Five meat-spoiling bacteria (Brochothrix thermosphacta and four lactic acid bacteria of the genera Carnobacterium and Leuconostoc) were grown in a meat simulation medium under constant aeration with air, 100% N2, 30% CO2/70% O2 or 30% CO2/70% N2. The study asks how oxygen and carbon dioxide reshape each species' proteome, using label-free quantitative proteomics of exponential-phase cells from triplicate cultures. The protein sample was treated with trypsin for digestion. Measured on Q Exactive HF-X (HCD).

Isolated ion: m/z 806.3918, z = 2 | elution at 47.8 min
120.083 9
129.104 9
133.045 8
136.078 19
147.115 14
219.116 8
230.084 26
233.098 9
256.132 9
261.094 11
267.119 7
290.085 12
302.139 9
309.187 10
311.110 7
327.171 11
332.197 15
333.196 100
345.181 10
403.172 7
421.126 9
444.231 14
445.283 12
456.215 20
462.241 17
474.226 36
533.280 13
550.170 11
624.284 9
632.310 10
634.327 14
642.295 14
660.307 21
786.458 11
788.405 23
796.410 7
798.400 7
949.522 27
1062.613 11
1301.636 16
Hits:
#1 MEC[Carbamidomethyl]EIYNQVLGQK	99%
Modified residues: carbamidomethylation on C3
Formula: C68H110N18O23S2
Monoisotopic mass: 1610.7433 Da
Error: +16.0 ppm
Matched intensity: 28%
Bond coverage: 8 of 12
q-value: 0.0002
Organism: Carnobacterium maltaromaticum
Observed mass: 1610.769 Da
Fragment assignments:
  147.12 y1 +K
  332.20 y3 +GQ
  445.28 y4 +L
  786.46 y7 +NQV
  949.52 y8 +Y
  1062.61 y9 +I
  261.09 b2 +ME
  421.13 b3 +C[Carbamidomethyl]
  550.17 b4 +E
  129.10 y1-H2O
  233.10 a2
  403.17 internal C[Carbamidomethyl]EI
  133.05 immonium C(cam)
  136.08 immonium Y